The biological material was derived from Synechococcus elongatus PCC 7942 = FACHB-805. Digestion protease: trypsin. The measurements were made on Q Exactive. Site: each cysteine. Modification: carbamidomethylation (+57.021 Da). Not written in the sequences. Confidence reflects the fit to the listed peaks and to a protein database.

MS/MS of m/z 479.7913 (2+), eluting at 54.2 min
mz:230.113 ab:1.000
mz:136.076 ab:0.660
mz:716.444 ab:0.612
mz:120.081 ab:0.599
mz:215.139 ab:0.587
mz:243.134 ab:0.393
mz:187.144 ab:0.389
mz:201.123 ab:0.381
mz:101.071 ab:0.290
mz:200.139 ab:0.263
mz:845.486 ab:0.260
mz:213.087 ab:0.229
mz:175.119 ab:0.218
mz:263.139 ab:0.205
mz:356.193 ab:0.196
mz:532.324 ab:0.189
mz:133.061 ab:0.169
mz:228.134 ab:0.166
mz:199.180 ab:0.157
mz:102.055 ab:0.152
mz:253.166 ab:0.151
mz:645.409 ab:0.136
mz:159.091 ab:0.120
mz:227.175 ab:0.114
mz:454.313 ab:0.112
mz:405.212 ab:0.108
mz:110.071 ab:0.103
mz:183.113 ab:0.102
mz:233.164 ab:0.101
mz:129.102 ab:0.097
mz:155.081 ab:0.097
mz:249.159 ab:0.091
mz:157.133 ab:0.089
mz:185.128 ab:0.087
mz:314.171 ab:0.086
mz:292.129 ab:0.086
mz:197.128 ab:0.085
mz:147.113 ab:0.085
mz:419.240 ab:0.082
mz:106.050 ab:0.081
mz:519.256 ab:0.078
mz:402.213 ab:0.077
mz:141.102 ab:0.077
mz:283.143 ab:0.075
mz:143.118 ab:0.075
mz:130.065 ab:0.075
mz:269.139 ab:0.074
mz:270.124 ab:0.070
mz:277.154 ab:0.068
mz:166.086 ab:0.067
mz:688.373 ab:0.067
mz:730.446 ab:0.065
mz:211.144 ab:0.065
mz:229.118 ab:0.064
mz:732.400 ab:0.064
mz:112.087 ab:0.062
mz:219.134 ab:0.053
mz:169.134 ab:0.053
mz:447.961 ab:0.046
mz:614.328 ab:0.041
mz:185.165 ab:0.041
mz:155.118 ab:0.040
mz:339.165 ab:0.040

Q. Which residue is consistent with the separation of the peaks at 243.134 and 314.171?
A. With a residue mass of 71.037, alanine (A) matches the gap of 71.037.

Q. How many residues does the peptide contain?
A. The peptide has 8 residues.

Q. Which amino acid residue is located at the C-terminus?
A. Phenylalanine (F)

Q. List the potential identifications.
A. IEAIIRPF - 0.99

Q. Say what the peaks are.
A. immonium E = 102.06, immonium R-NH3 = 112.09, immonium F = 120.08, y1 = 166.09, a2 = 215.14, b2 = 243.13, y2 = 263.14, b3 = 314.17, y3-NH3 = 402.21, y3 = 419.24, internal AIIR = 454.31, y4 = 532.32, y5 = 645.41, y6 = 716.44, y7 = 845.49

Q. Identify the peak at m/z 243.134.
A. The ion b2 gives the peak at m/z 243.134; it corresponds to the first 2 residues (IE), charge 1+.